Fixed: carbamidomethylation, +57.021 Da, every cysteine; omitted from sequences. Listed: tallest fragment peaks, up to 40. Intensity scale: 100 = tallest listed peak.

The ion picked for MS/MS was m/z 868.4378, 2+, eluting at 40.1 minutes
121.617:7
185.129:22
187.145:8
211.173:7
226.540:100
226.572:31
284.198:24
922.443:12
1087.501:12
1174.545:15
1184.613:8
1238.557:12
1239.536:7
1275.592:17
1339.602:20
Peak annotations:
mz,ion
922.443,y9
1238.557,y13
1339.602,y14
185.129,b2
284.198,b3
1174.545,y13-CH4SO
1275.592,y14-CH4SO
Best match: IAVLTSGGDSAGM(+15.99)NAVTR 90%
Modified residues: oxidation on M13; Monoisotopic mass: 1734.8570 Da; Error: +2.3 ppm; Intensity explained: 40%; Cleavages seen: 5 of 17; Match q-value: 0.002; Protein match: ATP-dependent 6-phosphofructokinase (FOMPIDRAFT_1026181, S8DTB5); Location: 15-32

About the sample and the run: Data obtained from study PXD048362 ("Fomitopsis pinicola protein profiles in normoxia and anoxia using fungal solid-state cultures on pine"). The sample is from Fomitopsis pinicola. The peptides come from proteins digested with trypsin. Data were collected on Orbitrap Exploris 480.